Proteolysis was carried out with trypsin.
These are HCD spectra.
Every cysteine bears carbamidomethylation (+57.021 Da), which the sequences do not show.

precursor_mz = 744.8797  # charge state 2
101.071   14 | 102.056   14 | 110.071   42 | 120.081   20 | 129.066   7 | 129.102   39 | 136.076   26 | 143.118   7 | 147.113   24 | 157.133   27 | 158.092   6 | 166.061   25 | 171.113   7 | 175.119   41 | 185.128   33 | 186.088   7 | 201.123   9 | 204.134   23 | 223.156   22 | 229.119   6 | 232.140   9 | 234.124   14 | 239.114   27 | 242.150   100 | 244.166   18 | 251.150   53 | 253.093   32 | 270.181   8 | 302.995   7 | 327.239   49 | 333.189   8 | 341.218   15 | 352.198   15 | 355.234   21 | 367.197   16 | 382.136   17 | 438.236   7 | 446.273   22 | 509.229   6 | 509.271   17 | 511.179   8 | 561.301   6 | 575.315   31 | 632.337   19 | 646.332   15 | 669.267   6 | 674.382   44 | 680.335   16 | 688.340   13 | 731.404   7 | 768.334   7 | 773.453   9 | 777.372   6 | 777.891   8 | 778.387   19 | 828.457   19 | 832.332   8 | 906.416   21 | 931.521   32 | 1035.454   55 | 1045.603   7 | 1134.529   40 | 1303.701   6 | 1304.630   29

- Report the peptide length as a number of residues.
  14 residues long.

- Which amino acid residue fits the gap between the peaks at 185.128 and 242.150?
  Gap: 57.022 | Match: glycine (G) | Residue mass: 57.021

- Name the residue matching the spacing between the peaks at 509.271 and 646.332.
  The gap equals 137.061 and corresponds to histidine (H), which has a residue mass of 137.059.

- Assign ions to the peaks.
  y_1 at 147.113, y_2 at 204.134, y_3 at 367.197, y_4 at 438.236, y_5 at 509.271, y_6 at 646.332, y_7 at 777.372, y_8 at 906.416, y_9 at 1035.454, y_10 at 1134.529, y_12 at 1304.630, y_13++ at 688.340, b_2 at 185.128, b_3 at 242.150, b_4 at 355.234, y_1-H2O at 129.102, y_9-H2O++ at 509.229, a_2 at 157.133, a_4 at 327.239, int. AG-CO at 101.071, int. AG at 129.066, int. GL-CO at 143.118, int. GL at 171.113, int. VE-CO at 201.123, int. VE at 229.119, int. GLV at 270.181, int. AGLV at 341.218, E immonium at 102.056, H immonium at 110.071, Y immonium at 136.076

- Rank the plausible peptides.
  - LAGLVEEMHAAYGK - 99%